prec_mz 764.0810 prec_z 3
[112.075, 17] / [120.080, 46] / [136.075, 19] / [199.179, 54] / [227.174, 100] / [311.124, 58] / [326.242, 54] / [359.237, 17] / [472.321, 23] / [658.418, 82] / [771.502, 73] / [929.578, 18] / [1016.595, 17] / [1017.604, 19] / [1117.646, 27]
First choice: IIVVGDFDADGATSSALSVLALR
Confidence: 0.90
Other candidates: none close
Modifications: none
Molecular formula: C101H168N26O34
Calculated monoisotopic mass: 2289.2216 Da
Precursor mass error: -0.2 ppm
Precursor neutral mass: 2289.221 Da
Stretches of unproven order: V4-A12, S15-A16, S18-V19, A21-R23
Assigned peaks: 120.080 imm. F, 199.179 a2, 227.174 b2, 326.242 b3, 359.237 y3, 472.321 y4, 658.418 y6, 771.502 y7, 929.578 y9, 1016.595 y10, 1017.604 y10 iso1, 1117.646 y11

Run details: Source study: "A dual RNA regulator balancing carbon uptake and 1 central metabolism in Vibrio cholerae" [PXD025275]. Organism(s): Vibrio cholerae O1 biovar El Tor str. N16961. Sample details: material: cell lysate immunoprecipitate; genotype: wild type with empty vector control; treatment: anti-FLAG pull-down; medium: LB; time: mid-log phase. Enzymatic digestion was performed using trypsin. The instrument was Q Exactive Plus, and the fragmentation method was HCD.